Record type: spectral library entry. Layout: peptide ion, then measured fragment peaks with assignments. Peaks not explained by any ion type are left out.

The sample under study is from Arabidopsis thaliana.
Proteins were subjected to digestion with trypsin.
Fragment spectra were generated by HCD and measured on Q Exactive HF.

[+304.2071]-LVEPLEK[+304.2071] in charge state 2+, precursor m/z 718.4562
mz:102.0555 height:7 ann:E immonium
mz:183.1493 height:6 ann:PL-CO internal
mz:211.1443 height:5 ann:PL internal
mz:227.1027 height:3 ann:EP internal
mz:305.2144 height:62 ann:tag ion
mz:340.1868 height:5 ann:EPL internal
mz:390.3036 height:47 ann:a1
mz:418.2985 height:100 ann:b1
mz:451.3200 height:60 ann:y1
mz:489.3709 height:7 ann:a2
mz:517.3674 height:44 ann:b2
mz:562.3506 height:5 ann:y2-H2O
mz:580.3632 height:22 ann:y2
mz:618.4171 height:10 ann:a3
mz:646.4100 height:62 ann:b3
mz:693.4461 height:5 ann:y3
mz:743.4642 height:5 ann:b4
mz:790.4995 height:80 ann:y4
mz:828.5554 height:4 ann:a5
mz:856.5467 height:7 ann:b5
mz:901.5310 height:9 ann:y5-H2O
mz:919.5422 height:13 ann:y5
mz:985.5883 height:8 ann:b6
P(correct): 99%

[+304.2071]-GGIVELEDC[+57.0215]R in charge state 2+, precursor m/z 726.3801
mz:102.0554 height:11 ann:E immonium
mz:112.0874 height:5 ann:R-NH3 immonium
mz:158.0922 height:10 ann:y1-NH3
mz:175.1191 height:26 ann:y1
mz:305.2141 height:25 ann:tag ion
mz:335.1497 height:100 ann:y2
mz:419.2577 height:12 ann:b2
mz:450.1752 height:8 ann:y3
mz:532.3422 height:13 ann:b3
mz:631.4138 height:8 ann:b4
mz:692.3071 height:7 ann:y5
mz:760.4518 height:13 ann:b5
mz:1277.6361 height:5 ann:b9
mz:1278.6383 height:5 ann:b9 isotope
mz:1279.6503 height:8 ann:b9 2nd isotope
P(correct): 99%

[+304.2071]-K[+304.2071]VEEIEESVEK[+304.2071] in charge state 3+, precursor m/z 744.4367
mz:102.0554 height:16 ann:E immonium
mz:305.2141 height:21 ann:tag ion
mz:369.2620 height:5 ann:b1++
mz:451.3195 height:100 ann:y1
mz:483.3160 height:7 ann:b3++
mz:547.8383 height:25 ann:b4++
mz:580.3613 height:20 ann:y2
mz:604.3803 height:7 ann:b5++
mz:668.9019 height:16 ann:b6++
mz:679.4310 height:7 ann:y3
mz:733.4224 height:13 ann:b7++
mz:737.5156 height:4 ann:b1
mz:766.4645 height:14 ann:y4
mz:767.9409 height:9 ann:b8-H2O++
mz:776.9445 height:10 ann:b8++
P(correct): 99%

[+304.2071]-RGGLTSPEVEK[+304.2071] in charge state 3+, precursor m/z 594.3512
mz:305.2143 height:45 ann:tag ion
mz:395.2461 height:5 ann:b5++
mz:438.7649 height:8 ann:b6++
mz:451.3200 height:100 ann:y1
mz:551.8125 height:41 ann:b8++
mz:558.3310 height:11 ann:b3-NH3
mz:562.3512 height:8 ann:y2-H2O
mz:580.3633 height:37 ann:y2
mz:665.8684 height:9 ann:b10++
mz:671.4166 height:11 ann:b4-NH3
mz:679.4310 height:26 ann:y3
mz:772.4709 height:7 ann:b5-NH3
mz:808.4720 height:8 ann:y4
mz:848.5293 height:18 ann:a6
mz:859.5029 height:7 ann:b6-NH3
mz:876.5193 height:13 ann:b6
mz:905.5259 height:10 ann:y5
mz:955.5677 height:10 ann:b7-H2O
mz:956.5676 height:11 ann:b7-H2O isotope
P(correct): 99%

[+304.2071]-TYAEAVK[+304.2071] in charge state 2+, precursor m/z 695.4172
mz:136.0760 height:7 ann:Y immonium
mz:201.0873 height:2 ann:AE internal
mz:235.1080 height:3 ann:YA internal
mz:272.1232 height:3 ann:AEA internal
mz:305.2143 height:41 ann:tag ion
mz:364.1499 height:4 ann:YAE internal
mz:378.2674 height:12 ann:a1
mz:406.2621 height:54 ann:b1
mz:435.1879 height:5 ann:YAEA internal
mz:451.3200 height:100 ann:y1
mz:541.3310 height:11 ann:a2
mz:550.3890 height:37 ann:y2
mz:551.3161 height:7 ann:b2-H2O
mz:569.3261 height:35 ann:b2
mz:612.3678 height:8 ann:a3
mz:621.4255 height:41 ann:y3
mz:640.3626 height:38 ann:b3
mz:686.4062 height:4 ann:prec-H2O++
mz:732.4595 height:6 ann:y4-H2O
mz:741.4102 height:10 ann:a4
mz:750.4677 height:20 ann:y4
mz:769.4048 height:69 ann:b4
mz:812.4482 height:7 ann:a5
mz:821.5050 height:19 ann:y5
mz:840.4420 height:67 ann:b5
mz:911.5151 height:6 ann:a6
mz:939.5106 height:38 ann:b6
mz:984.5675 height:16 ann:y6
P(correct): 99%

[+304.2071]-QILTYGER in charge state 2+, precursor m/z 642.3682
mz:101.0716 height:10 ann:Q immonium
mz:102.0555 height:20 ann:E immonium
mz:112.0875 height:13 ann:R-NH3 immonium
mz:136.0759 height:100 ann:Y immonium
mz:158.0926 height:19 ann:y1-NH3
mz:175.1192 height:90 ann:y1
mz:305.2144 height:44 ann:tag ion
mz:344.1569 height:9 ann:y3-NH3
mz:361.1827 height:7 ann:y3
mz:405.2791 height:6 ann:a1
mz:433.2732 height:35 ann:b1
mz:507.2213 height:10 ann:y4-NH3
mz:524.2463 height:11 ann:y4
mz:546.3574 height:22 ann:b2
mz:625.2960 height:10 ann:y5
mz:659.4423 height:13 ann:b3
mz:738.3779 height:9 ann:y6
mz:742.4778 height:6 ann:b4-H2O
mz:760.4914 height:10 ann:b4
mz:851.4625 height:12 ann:y7
P(correct): 99%